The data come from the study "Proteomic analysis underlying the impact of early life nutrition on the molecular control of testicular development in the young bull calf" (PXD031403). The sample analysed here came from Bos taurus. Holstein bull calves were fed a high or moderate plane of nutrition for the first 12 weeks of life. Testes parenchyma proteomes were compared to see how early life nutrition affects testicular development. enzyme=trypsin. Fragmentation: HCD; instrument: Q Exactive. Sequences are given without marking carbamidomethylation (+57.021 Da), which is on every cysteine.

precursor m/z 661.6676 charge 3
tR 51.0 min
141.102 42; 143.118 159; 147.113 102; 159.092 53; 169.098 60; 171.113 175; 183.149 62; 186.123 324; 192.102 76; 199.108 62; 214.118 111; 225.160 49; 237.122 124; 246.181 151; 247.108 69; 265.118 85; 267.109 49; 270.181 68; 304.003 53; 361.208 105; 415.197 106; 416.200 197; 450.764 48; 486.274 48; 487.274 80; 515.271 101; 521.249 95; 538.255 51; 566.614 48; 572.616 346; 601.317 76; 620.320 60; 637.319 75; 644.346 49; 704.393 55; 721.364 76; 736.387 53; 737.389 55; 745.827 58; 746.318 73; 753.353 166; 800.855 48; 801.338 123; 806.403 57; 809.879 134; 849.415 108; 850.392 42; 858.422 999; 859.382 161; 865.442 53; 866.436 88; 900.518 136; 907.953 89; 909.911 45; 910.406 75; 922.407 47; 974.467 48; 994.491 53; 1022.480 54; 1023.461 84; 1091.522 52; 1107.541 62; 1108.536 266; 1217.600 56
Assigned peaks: 147.113 y1 +K; 704.393 y7; 900.518 y9 +PV; 450.764 y9²⁺
Possible peptides:
1. AATPTPAPDCTPVNSATALK (tentative)
Neutral mass: 1981.981 Da